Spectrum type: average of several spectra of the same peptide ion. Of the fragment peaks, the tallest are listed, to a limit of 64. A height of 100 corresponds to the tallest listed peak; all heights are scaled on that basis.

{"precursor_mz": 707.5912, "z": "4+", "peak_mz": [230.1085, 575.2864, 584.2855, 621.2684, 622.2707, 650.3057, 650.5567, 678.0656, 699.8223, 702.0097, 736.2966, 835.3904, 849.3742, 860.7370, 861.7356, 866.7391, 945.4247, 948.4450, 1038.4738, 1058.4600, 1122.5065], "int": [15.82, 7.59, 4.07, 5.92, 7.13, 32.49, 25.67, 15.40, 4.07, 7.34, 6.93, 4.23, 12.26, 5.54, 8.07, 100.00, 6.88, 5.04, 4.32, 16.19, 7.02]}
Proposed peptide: TQPGTVKPEEGDRHPYSVLDC(cam)ASQR
Confidence in the match: 0.90
Modifications: carbamidomethylation on C21
Molecular formula: C118H187N37O42S
Calculated monoisotopic mass: 2826.3355 Da
Stretches of unproven order: T1-Q2, P3-V6, P8-E9, E10-S17, C21-R25
Marked peaks: 230.1085 is b2 | 584.2855 is b6 | 621.2684 is y5 | 650.3057 is y23++++ | 650.5567 is y23++++ iso1 | 736.2966 is y6 | 849.3742 is y7 | 866.7391 is y23+++ | 945.4247 is y16++ | 948.4450 is y8 | 1058.4600 is y18++ | 1122.5065 is y19++

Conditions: The sample analysed here came from Zea mays. Fragmentation by CID.